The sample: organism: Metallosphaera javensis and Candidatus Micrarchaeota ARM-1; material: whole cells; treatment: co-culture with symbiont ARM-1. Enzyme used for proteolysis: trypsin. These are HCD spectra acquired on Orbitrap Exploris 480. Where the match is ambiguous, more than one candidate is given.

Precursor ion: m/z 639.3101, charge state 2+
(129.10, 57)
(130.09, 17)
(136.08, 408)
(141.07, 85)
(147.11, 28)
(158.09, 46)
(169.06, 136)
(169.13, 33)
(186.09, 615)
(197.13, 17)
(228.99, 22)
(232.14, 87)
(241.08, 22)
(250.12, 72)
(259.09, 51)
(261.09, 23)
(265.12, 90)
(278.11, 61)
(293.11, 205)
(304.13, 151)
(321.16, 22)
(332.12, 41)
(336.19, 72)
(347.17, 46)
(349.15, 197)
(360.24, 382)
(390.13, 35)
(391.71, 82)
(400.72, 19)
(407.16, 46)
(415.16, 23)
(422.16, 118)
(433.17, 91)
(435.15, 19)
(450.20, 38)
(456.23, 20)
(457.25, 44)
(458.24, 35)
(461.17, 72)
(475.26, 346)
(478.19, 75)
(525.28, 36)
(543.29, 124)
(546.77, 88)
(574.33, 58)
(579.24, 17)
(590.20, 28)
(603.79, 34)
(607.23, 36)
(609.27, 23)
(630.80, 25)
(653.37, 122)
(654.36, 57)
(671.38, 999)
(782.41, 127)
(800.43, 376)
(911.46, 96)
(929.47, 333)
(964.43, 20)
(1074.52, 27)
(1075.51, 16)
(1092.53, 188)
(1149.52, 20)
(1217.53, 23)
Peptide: ANYEEPVDGRK [high, 99%]
Modified residues: none; Molecular formula: C54H84N16O20; Precursor mass error: +0.7 ppm; Intensity explained: 89%; Bond coverage: 9 of 10; Measured neutral mass: 1276.606 Da; Order not fixed by the main ion series: G9-R10
Peak labels:
129.10: y1-18
130.09: y1-17
136.08: imm. Y
147.11: y1
158.09: a2
169.06: b2-17
169.13: internal PV-28
186.09: b2
197.13: internal PV
241.08: internal EE-18
250.12: internal NY-28
259.09: internal EE
265.12: internal YE-28
278.11: internal NY
293.11: internal YE
321.16: a3
332.12: b3-17
336.19: y6(2+)
349.15: b3
360.24: y3
391.71: y7-18(2+)
400.72: y7(2+)
407.16: internal NYE
422.16: internal YEE
450.20: a4
456.23: y8-18(2+)
457.25: y4-18
458.24: y4-17
461.17: b4-17
475.26: y4
478.19: b4
525.28: internal PVDGR
546.77: y9(2+)
574.33: y5
579.24: a5
590.20: b5-17
603.79: y10(2+)
607.23: b5
630.80: precursor-17(2+)
653.37: y6-18
654.36: y6-17
671.38: y6
782.41: y7-18
800.43: y7
911.46: y8-18
929.47: y8
1074.52: y9-18
1075.51: y9-17
1092.53: y9